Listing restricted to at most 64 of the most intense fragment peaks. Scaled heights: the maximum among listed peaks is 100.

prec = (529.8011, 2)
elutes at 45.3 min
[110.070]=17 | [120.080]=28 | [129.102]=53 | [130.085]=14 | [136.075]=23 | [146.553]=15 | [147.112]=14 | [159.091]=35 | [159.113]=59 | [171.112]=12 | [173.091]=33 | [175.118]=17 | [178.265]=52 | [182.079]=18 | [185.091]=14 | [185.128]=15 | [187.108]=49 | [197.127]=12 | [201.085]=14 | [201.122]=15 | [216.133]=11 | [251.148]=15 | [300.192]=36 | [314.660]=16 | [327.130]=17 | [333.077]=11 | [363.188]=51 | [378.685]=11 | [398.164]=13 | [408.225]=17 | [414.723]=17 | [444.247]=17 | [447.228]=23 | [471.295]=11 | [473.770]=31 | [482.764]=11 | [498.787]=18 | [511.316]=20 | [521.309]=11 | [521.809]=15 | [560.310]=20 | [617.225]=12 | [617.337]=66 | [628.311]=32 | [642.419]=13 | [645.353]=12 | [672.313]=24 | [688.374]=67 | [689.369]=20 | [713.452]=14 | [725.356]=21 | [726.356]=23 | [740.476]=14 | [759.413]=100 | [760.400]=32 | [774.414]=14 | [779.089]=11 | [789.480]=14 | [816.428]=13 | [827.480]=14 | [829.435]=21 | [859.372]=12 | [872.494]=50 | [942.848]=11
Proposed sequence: SVIAAGISQGR 99%
Modified residues: none
Formula: C44H79N15O15
Matched intensity: 32%
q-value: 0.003
Source protein: H(+)/Cl(-) exchange transporter 7 (CLCN7, P51798)
Residues: 255-265
Protein's organism: Homo sapiens
Precursor neutral mass: 1057.588 Da
Order taken from the database: S1-V2, S8-G10
Fragment annotation: 175.118 y1 +R | 447.228 y4 +SQG | 560.310 y5 +I | 617.337 y6 +G | 688.374 y7 +A | 759.413 y8 +A | 872.494 y9 +I | 187.108 b2 +SV | 300.192 b3 +I | 159.113 a2

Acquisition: Species of origin: Homo sapiens. The sample: clinical group: acute myeloid leukemia; extract: HLA-bound peptides (immunoprecipitation). No protease was added before measurement. Fragmentation type: HCD.